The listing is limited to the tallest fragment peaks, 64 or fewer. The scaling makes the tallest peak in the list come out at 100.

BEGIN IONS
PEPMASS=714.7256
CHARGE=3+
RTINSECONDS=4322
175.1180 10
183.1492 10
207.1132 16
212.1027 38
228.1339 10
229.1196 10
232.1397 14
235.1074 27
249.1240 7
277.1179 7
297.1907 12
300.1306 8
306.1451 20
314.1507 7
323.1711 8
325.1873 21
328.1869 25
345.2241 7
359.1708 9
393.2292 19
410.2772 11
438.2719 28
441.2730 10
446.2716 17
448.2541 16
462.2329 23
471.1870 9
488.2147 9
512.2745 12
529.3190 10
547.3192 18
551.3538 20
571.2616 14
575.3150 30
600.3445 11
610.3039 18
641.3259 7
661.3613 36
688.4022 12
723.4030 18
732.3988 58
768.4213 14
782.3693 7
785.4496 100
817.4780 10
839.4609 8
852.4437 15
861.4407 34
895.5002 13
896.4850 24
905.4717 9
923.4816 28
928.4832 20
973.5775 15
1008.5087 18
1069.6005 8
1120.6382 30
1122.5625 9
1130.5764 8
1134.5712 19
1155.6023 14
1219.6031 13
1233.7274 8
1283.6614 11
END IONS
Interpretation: LDVLVNNAYAGVQPILNNSK
Confidence in the match: firm
Could also be: n/a
Molecular formula: C95H156N26O30 | Calculated monoisotopic mass: 2141.1481 Da | Precursor neutral mass: 2141.155 Da
Fragment assignments: [(462.2329, "y4"), (575.3150, "y5 +L"), (688.4022, "y6 +I"), (785.4496, "y7 +P"), (393.2292, "y7++"), (1069.6005, "y10 +GVQ"), (229.1196, "b2 +LD"), (328.1869, "b3 +V"), (441.2730, "b4 +L"), (768.4213, "b7 +VNN"), (839.4609, "b8 +A"), (1130.5764, "b11 +YAG"), (895.5002, "y8-H2O"), (896.4850, "y8-NH3"), (448.2541, "y8-H2O++"), (228.1339, "internal AGV"), (300.1306, "internal NNA"), (306.1451, "internal AYA")]
Likely interfering peptide: PGGLLLGDEAPNFEANTTIGR/3 at m/z 714.70, with y1 175.1180, b3 212.1027, y2 232.1397, b4 325.1873, y3 345.2241, b5 438.2719, y4 446.2716, y5 547.3192, b6 551.3538, y6 661.3613, b8 723.4030, y7 732.3988, b9 852.4437, y8 861.4407, b10 923.4816, y9 1008.5087, y11 1219.6031

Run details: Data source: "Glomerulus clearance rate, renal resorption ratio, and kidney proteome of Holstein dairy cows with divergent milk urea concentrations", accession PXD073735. The sample is from Bos taurus. Recorded for this sample: strain: German Holstein; material: kidney cortex and medulla; medium: total mixed ration, 15% crude protein. Proteins were proteolysed with trypsin. Analysis was carried out on Q Exactive HF.